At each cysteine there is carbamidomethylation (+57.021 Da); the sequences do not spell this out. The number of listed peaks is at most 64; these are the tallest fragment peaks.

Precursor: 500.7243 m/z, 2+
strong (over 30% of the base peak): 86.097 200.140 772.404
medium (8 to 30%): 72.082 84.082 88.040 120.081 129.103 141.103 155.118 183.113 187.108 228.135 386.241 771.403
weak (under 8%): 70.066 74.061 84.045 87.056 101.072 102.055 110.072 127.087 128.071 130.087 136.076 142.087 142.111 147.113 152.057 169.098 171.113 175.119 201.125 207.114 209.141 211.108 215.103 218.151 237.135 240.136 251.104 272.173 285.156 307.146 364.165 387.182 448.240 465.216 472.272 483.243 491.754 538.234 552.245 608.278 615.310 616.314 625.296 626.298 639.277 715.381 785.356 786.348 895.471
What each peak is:
72.082 → V immonium
74.061 → T immonium
84.082 → K-NH3 immonium
88.040 → a1
120.081 → F immonium
129.103 → y1-H2O
130.087 → y1-NH3
147.113 → y1
187.108 → a2
215.103 → b2
307.146 → y2
364.165 → y3
465.216 → y4
552.245 → y5
639.277 → y6
786.348 → y7
Candidate: DVFSSTGCK (prob. 0.98)
Intensity explained: 25%; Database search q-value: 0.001; Protein's organism: Homo sapiens; Residues the ladder does not order: D1-V2

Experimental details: The sample was sourced from Homo sapiens. Experimental condition: time: 3 h; method: label-free. The peptides result from digestion with trypsin. Fragmentation mode: HCD.